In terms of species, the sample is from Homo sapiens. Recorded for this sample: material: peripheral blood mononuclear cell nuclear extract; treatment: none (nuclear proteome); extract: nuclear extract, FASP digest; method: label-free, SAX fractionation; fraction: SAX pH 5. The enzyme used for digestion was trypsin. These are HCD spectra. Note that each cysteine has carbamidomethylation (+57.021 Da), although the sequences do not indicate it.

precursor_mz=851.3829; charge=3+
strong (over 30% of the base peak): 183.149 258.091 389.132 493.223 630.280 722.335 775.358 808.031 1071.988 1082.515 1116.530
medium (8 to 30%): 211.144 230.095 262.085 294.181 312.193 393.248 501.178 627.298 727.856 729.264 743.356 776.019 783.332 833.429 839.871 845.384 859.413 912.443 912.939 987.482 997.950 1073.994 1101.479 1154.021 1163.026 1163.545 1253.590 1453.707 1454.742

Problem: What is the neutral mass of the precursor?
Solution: Neutral mass = 3 × (m/z − 1.00728) = 2551.127 Da.

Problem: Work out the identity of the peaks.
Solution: 493.223 y3, 630.280 y4, 743.356 y5, 987.482 y7, 1116.530 y8, 1253.590 y9, 627.298 y9^2, 1453.707 y11, 912.443 y14^2, 1082.515 y17^2, 389.132 b3, 729.264 b6, 783.332 b13^2, 839.871 b14^2, 1073.994 y17-17^2, 1154.021 y18-17^2, 1101.479 b18-18^2, 845.384 precursor-18^3, 183.149 int. PI-28, 211.144 int. PI, 230.095 int. PC-28, 258.091 int. PC, 501.178 int. CPQD

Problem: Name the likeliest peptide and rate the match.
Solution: MPCPQDCPISLHELMIHCWK [confident, 99%]

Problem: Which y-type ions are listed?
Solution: y3, y4, y5, y7, y8, y9, y11, y14 and y17.

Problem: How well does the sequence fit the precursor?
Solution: m/z calculated: 851.3840. Resulting error: -1.3 ppm.

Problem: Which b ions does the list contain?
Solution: b3, b6, b13 and b14.